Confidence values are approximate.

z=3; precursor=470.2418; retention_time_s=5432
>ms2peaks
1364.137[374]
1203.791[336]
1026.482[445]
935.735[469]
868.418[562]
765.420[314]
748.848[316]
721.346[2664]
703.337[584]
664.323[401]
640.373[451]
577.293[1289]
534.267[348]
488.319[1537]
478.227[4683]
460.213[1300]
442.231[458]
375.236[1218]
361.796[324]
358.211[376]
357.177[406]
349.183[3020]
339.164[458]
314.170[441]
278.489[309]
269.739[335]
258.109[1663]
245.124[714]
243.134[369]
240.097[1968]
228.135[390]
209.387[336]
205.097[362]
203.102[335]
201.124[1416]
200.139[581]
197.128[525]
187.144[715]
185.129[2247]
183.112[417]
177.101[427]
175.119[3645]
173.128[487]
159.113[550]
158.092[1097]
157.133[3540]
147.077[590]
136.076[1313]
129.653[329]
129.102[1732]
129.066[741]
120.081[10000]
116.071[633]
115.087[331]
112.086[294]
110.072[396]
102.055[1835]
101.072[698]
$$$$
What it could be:
#1 ALEQVFGSVESSR [near certain, 99%]
Mods: none; Chemical formula: C60H97N17O22; Precursor mass error: +3.0 ppm; Protein match: Paraneoplastic antigen Ma1 (PNMA1, Q8ND90); Position in protein: 232-244; Neutral mass: 1407.704 Da; Residues whose order the peaks leave open: A1-L2
Ion assignments: 101.072 = Q immonium; 102.055 = E immonium; 112.086 = R-NH3 immonium; 120.081 = F immonium; 157.133 = a_2; 158.092 = y_1-NH3; 175.119 = y_1; 177.101 = FG-CO internal; 185.129 = b_2; 200.139 = QV-CO internal; 205.097 = FG internal; 228.135 = QV internal; 240.097 = EQ-H2O internal; 243.134 = LE internal; 245.124 = y_2-NH3; 258.109 = EQ internal; 314.170 = b_3; 339.164 = EQV-H2O internal; 349.183 = y_3; 357.177 = EQV internal; 442.231 = b_4; 460.213 = y_4-H2O; 478.227 = y_4; 577.293 = y_5; 664.323 = y_6; 703.337 = y_7-H2O; 721.346 = y_7; 868.418 = y_8

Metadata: Source species: Homo sapiens. Sample conditions: strain: HUVEC (primary human umbilical vein endothelial cells); material: endothelial cells; extract: cytoplasmic protein fraction; treatment: untreated control; method: Q Exactive, data-dependent acquisition, label-free. The protease used was trypsin. Note that fragmentation was by HCD.